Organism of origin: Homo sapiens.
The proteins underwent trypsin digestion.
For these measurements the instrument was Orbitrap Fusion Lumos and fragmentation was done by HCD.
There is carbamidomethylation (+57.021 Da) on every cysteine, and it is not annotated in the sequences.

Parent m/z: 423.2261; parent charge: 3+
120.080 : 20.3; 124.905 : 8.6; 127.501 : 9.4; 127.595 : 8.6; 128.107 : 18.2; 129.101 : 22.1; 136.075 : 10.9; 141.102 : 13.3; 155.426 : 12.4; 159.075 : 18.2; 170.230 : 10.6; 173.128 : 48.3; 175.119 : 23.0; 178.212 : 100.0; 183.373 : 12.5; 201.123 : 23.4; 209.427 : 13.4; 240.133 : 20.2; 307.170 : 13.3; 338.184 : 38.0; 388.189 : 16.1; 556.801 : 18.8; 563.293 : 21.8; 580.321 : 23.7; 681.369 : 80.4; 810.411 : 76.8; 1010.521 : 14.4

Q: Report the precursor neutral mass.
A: That works out to 1266.656 Da: (m/z − 1.00728) × 3.

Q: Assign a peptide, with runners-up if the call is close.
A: VTGSLETK(gg)YR
Chance of being right: 0.99
Other contenders: none

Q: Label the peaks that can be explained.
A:
ion	m/z
Imm-Y	136.075
TG internal	159.075
a2	173.128
y1	175.119
b2	201.123
b3-H2O	240.133
y2	338.184
y3-NH3	563.293
y3	580.321
y4	681.369
y5	810.411
y7	1010.521

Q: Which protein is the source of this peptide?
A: Non-selective voltage-gated ion channel VDAC1 (VDAC1, P21796), residues 54 to 63.

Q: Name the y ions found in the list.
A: y1, y2, y3, y4, y5 and y7.